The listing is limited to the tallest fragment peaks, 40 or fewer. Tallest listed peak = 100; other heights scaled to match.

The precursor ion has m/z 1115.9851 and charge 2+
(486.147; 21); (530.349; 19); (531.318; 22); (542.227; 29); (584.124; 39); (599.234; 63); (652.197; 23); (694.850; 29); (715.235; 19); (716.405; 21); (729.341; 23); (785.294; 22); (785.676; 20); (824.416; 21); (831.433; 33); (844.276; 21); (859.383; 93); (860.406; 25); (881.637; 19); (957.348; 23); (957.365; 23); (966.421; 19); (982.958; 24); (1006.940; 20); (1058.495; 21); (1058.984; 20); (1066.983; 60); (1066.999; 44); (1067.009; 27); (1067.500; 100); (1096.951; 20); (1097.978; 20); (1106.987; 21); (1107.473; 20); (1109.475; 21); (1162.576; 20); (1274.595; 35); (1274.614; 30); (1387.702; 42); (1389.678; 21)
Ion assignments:
- 486.147: b5-H3PO4
- 584.124: b5
- 599.234: b6-H3PO4
- 716.405: y7
- 824.416: y16^2
- 831.433: y8
- 844.276: b7
- 859.383: b8-H3PO4
- 957.365: b8
- 1066.999: precursor-H3PO4^2
- 1067.500: precursor-H3PO4^2 isotope
- 1106.987: precursor-H2O^2
- 1107.473: precursor-NH3^2
- 1274.614: y13
- 1387.702: y14
ID: GS[Phospho]DDELFLGGSNQDSVQGLGR
Confidence: 90%
Molecular formula: C88H140N27O39P; Calculated mass: 2229.9539 Da; Precursor mass error: +0.8 ppm; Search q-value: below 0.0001; Protein match: Hypermethylated in cancer 2 protein (HIC2, Q96JB3); Protein positions: 196-216; Order not fixed by the main ion series: G1-E5, L6-F7, G9-Q13, S15-R21

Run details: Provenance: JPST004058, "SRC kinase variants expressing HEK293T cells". The specimen is from Homo sapiens. Sample details: strain: HEK293T; material: cell lysate; extract: TiO2 phosphopeptide enrichment; genotype: GFP only (control). The protease here was trypsin.